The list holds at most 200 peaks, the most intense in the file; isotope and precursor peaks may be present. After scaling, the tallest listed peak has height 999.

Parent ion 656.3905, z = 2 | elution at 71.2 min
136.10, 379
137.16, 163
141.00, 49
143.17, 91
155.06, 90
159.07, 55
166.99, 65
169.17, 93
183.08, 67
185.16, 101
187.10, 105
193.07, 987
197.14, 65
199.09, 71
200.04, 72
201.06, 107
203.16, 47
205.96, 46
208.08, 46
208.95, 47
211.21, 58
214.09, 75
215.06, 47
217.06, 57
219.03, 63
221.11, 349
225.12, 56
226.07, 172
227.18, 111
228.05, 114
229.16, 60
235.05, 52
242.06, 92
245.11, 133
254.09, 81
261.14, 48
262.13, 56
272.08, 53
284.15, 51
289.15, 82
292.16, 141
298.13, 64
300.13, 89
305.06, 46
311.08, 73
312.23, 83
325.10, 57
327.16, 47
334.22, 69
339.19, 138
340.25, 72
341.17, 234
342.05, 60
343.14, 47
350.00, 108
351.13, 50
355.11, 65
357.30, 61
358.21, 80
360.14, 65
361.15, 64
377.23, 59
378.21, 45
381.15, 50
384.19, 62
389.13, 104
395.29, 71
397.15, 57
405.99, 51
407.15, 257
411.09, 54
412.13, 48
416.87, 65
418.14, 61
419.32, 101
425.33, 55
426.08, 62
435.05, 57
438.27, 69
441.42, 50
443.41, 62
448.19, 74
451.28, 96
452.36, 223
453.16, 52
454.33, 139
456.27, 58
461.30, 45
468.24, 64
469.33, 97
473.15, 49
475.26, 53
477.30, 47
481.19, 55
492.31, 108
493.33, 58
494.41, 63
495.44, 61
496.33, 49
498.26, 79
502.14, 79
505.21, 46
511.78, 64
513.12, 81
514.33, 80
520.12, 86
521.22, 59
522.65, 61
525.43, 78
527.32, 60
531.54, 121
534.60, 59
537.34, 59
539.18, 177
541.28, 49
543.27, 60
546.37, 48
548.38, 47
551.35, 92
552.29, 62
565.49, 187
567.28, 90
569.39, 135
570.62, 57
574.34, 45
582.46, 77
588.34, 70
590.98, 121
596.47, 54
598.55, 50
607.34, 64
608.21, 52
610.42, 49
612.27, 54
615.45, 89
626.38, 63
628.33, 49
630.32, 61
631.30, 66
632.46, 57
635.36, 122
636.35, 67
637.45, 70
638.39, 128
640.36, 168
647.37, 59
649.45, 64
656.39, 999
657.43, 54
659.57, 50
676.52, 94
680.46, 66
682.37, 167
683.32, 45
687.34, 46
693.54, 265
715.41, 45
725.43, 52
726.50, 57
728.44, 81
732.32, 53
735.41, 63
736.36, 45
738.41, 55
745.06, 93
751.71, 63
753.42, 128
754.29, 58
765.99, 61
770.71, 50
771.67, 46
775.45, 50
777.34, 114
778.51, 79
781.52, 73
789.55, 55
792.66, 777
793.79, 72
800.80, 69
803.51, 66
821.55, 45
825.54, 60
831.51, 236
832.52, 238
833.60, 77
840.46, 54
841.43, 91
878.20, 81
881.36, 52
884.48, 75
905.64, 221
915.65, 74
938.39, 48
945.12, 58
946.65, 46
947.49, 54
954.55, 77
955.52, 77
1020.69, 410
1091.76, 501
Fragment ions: 155.06 -> y_1 +K[+8.0142] | 226.07 -> y_2 +A | 339.19 -> y_3 +L | 452.36 -> y_4 +L | 565.49 -> y_5 +L | 693.54 -> y_6 +Q | 792.66 -> y_7 +V | 905.64 -> y_8 +I | 1020.69 -> y_9 +D | 1091.76 -> y_10 +A | 221.11 -> b_2 +GY | 292.16 -> b_3 +A | 407.15 -> b_4 +D | 676.52 -> y_6-17 | 389.13 -> b_4-18 | 193.07 -> a_2 | 492.31 -> a_5 | 832.52 -> a_8 | 136.10 -> immonium Y | 793.79 -> y_7 iso1
Proposed peptide: GYADIVQLLLAK[+8.0142]
Confidence: firm, 99%
Precursor mass error: -1.9 ppm; Matched intensity: 29%; Cleavages seen: 10 of 11; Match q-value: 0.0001; Source protein: Osteoclast-stimulating factor 1 (OSTF1, Q92882); Protein positions: 151-162; Species: Homo sapiens; Residues whose order the peaks leave open: G1-Y2

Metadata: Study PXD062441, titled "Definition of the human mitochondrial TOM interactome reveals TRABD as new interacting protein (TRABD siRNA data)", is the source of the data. Sampled organism(s): Homo sapiens. The study maps the human mitochondrial TOM complex interactome and identifies TRABD as a new interactor. In this dataset, HEK293 cells were treated with TRABD siRNA or non-targeting siRNA, SILAC labelled, and lysates were mixed to measure the effect of TRABD knockdown on the cellular proteome, in four biological replicates with a label switch. Sample conditions: strain: HEK293 Flp-In T-REx; material: whole cell lysate; medium: SILAC DMEM high glucose with 10% dialyzed FBS; time: 72 h after siRNA transfection; silac mix: TRABD siRNA versus non-targeting siRNA. Enzyme: trypsin. The instrument was Orbitrap Ascend, and the fragmentation method was HCD. Fragments were measured at unit resolution, so match them within 0.5 m/z.